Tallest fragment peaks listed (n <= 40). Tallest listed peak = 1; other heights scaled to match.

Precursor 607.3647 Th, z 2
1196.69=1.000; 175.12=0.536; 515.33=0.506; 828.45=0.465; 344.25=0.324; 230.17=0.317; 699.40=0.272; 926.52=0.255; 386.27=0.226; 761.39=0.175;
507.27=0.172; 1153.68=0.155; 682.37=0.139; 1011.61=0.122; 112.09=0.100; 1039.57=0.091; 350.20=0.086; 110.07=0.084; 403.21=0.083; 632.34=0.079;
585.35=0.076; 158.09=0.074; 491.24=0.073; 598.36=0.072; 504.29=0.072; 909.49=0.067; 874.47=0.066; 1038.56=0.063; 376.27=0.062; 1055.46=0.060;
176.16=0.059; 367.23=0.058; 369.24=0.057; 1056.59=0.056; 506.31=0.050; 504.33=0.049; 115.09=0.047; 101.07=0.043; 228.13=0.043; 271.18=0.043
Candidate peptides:
#1 [+229.1629]-RPTDLNIR (confidence 90%)
PTMs: a TMT 6/10/11-plex tag on the N-terminus; Theoretical neutral mass: 1212.7142 Da; Intensity explained: 50%; Bonds covered: 4 of 7; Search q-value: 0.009; Observed mass: 1212.715 Da; Stretches of unproven order: P2-D4, L5-N6
What each peak is: 112.09: Imm-R-NH3 | 158.09: y1-NH3 | 175.12: y1 | 228.13: internal LN | 230.17: whole tag | 271.18: y2-NH3 | 350.20: b4^2 | 386.27: b1 | 515.33: y4 | 598.36: precursor-H2O^2 | 682.37: b4-NH3 | 699.40: b4 | 828.45: y7 | 909.49: b6-NH3 | 926.52: b6

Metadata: Taxonomy: Nematostella vectensis. Cleaved with trypsin. The mass spectrometer used for acquisition was Q Exactive.